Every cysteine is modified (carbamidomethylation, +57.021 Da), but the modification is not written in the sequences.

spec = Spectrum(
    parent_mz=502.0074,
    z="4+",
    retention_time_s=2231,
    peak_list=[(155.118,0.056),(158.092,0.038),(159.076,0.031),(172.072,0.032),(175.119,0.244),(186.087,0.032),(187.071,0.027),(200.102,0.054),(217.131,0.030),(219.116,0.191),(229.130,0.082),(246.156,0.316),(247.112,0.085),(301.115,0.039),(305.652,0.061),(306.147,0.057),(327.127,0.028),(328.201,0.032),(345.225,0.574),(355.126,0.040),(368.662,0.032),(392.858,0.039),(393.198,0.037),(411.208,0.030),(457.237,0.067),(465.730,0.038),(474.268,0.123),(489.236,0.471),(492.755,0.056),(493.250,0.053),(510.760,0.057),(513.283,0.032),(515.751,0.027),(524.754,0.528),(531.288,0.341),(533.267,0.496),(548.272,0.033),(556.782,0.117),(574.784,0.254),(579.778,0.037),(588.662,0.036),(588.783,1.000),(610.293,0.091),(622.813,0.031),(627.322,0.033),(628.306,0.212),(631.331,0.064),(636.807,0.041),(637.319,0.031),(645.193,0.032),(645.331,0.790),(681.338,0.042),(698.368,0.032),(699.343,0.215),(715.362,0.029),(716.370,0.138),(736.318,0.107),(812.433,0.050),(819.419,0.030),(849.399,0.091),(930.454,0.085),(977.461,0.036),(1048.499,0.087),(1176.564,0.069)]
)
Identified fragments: 175.119 y1, 246.156 y2, 345.225 y3, 474.268 y4, 531.288 y5, 645.331 y6, 716.370 y7, 247.112 b2, 736.318 b6, 368.662 b6^2, 849.399 b7, 977.461 b8, 489.236 b8^2, 1048.499 b9, 524.754 b9^2, 1176.564 b10, 588.783 b10^2, 392.858 b10^3, 158.092 y1-NH3, 229.130 y2-NH3, 328.201 y3-NH3, 457.237 y4-NH3, 513.283 y5-H2O, 627.322 y6-H2O, 628.306 y6-NH3, 699.343 y7-NH3, 812.433 y8-NH3, 515.751 b9-H2O^2, 579.778 b10-H2O^2, 636.807 b11-NH3^2, 219.116 a2, 306.147 a3, 159.076 internal-GE-CO, 172.072 internal-NG, 186.087 internal-AN, 187.071 internal-GE, 200.102 internal-QA, 301.115 internal-NGE
Match: M(ox)VSQHHIQAQIANGEVAR
Probability correct: 99%
PTMs: oxidation on M1; Monoisotopic mass: 2003.9959 Da; Matched intensity: 77%; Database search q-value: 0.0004; Protein's organism: Hypsibius exemplaris; Stretches of unproven order: M1-V2, S3-H6

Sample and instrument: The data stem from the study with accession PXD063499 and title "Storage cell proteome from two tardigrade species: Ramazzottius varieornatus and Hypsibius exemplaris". Organisms in this study: Ramazzottius varieornatus and Hypsibius exemplaris. Sample conditions: material: storage cells; treatment: starved 48 h. Protease used: trypsin. The mass spectrometer used was Orbitrap Exploris 480, with HCD as the fragmentation method.